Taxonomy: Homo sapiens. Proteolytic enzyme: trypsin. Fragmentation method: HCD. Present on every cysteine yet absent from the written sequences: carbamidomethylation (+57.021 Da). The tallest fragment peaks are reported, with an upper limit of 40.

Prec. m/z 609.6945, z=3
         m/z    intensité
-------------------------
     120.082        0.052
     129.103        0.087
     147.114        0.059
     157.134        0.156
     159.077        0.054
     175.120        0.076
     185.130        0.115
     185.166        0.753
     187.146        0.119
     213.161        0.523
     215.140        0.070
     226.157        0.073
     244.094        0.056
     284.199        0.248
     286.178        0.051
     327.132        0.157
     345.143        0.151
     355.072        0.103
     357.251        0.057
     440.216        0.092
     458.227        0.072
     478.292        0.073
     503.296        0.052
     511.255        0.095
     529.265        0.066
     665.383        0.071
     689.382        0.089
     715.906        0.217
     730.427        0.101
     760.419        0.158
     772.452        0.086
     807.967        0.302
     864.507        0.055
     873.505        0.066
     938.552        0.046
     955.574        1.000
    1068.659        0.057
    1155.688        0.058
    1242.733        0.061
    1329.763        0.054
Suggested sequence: VLAITSSSIPKNIQSLR
Reliability: very high, 99%
Runners-up: none
Formula: C80H143N23O25
Calculated monoisotopic mass: 1826.0625 Da
Share of listed intensity explained: 76%
Bond coverage: 12 of 16
From protein: CMP-N-acetylneuraminate-beta-galactosamide-alpha-2,3-sialyltransferase 4 (ST3GAL4, Q11206)
Order taken from the database: P10-K11, N12-I13, Q14-L16
Peak identities: int. LA-CO = 157.134, y1 = 175.120, int. LA = 185.130, a2 = 185.166, int. IT-CO = 187.146, b2 = 213.161, int. IT = 215.140, int. PK = 226.157, b3 = 284.199, int. AIT = 286.178, y8++ = 478.292, y4 = 503.296, y12++ = 665.383, y13++ = 715.906, y6 = 730.427, y14++ = 772.452, y15++ = 807.967, y16++ = 864.507, y8-NH3 = 938.552, y8 = 955.574, y9 = 1068.659, y10 = 1155.688, y11 = 1242.733, y12 = 1329.763